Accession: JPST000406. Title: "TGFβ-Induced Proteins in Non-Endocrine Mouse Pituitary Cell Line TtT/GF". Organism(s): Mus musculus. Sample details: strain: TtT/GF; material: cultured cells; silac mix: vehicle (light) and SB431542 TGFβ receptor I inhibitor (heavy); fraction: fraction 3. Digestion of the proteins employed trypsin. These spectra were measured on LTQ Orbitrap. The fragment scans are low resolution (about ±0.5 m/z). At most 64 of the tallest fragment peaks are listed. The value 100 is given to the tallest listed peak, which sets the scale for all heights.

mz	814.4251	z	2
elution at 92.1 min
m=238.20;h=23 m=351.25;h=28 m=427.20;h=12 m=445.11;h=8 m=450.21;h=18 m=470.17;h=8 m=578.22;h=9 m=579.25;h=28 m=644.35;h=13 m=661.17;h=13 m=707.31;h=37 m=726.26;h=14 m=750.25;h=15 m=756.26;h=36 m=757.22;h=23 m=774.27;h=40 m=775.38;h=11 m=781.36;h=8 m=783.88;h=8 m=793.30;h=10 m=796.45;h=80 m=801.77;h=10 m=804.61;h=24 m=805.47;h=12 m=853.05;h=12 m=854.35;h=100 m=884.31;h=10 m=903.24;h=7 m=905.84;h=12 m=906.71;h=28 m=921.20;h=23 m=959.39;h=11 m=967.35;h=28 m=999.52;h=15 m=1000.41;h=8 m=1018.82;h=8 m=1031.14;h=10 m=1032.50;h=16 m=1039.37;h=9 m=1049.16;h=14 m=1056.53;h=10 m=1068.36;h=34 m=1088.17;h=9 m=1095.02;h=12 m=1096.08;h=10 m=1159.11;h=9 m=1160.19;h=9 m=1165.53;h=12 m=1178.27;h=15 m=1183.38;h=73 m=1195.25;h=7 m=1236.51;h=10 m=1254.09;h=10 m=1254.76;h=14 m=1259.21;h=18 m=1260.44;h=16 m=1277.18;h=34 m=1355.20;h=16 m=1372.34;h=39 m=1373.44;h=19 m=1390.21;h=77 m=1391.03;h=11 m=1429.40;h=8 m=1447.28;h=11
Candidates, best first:
#1 ASNTADTLFQEVLGR[Label:13C(6)]: 0.99
Elemental formula: C63[13C]6H112N20O25
Calculated mass: 1626.8309 Da
Cleavages seen: 10 of 14
Protein match: Exocyst complex component 2 (Exoc2, Q9D4H1)
Protein positions: 249-263
Species: Mus musculus
Observed mass: 1626.836 Da
Residues the ladder does not order: A1-T4, G14-R15
Interpreted peaks: y(7) 854.35; y(10) 1183.38; b(8) 774.27; y(6) 707.31; b(8)-H2O 756.26; b(12) 1277.18; y(9) 1068.36; y(8) 967.35; y(5) 579.25; y(3) 351.25; b(9) 921.20; y(2) 238.20; y(4) 450.21; b(11) 1178.27; y(11) 1254.76; b(10) 1049.16; b(7) 661.17; y(10)-H2O 1165.53; b(8) isotope 775.38; y(11)-H2O 1236.51; b(14)-H2O 1429.40; b(5) 445.11; b(9)-H2O 903.24